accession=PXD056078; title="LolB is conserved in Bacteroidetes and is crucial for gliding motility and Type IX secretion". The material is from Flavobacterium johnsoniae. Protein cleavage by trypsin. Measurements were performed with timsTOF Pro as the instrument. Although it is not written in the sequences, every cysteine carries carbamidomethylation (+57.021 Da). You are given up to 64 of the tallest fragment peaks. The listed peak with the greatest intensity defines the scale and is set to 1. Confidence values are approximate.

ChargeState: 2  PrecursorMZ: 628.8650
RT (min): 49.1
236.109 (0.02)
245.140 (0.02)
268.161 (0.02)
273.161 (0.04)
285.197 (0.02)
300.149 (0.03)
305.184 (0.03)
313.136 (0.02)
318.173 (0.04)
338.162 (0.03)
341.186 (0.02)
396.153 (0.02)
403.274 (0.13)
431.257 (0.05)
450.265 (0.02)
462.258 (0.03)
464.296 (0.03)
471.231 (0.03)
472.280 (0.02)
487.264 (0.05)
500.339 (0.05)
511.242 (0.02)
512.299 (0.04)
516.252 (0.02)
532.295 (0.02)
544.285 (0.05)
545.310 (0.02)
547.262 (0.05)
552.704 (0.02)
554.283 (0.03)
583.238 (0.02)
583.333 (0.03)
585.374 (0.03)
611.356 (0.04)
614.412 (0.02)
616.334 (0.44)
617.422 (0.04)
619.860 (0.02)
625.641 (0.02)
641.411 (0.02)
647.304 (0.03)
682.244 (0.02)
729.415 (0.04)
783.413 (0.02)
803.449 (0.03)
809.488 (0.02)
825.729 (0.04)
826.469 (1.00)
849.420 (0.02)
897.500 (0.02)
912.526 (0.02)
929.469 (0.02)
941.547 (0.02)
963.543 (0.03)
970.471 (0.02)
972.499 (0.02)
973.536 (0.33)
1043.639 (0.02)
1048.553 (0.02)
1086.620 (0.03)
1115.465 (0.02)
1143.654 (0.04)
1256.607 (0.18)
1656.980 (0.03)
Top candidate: LGIFPLPGVSEK (99%)
Modified residues: none | Formula: C60H97N13O16 | Calculated monoisotopic mass: 1255.7176 Da | Cleavages seen: 7 of 11 | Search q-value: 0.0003 | Residues the ladder does not order: P7-G8, V9-K12
Annotated peaks: a(4)+ (403.274); b(4)+ (431.257); y(4)+ (462.258); y(9)++ (487.264); y(6)+ (616.334); prec-H2O++ (619.860); b(6)+ (641.411); y(7)+ (729.415); y(8)+ (826.469); y(9)+ (973.536); y(10)+ (1086.620); y(11)+ (1143.654)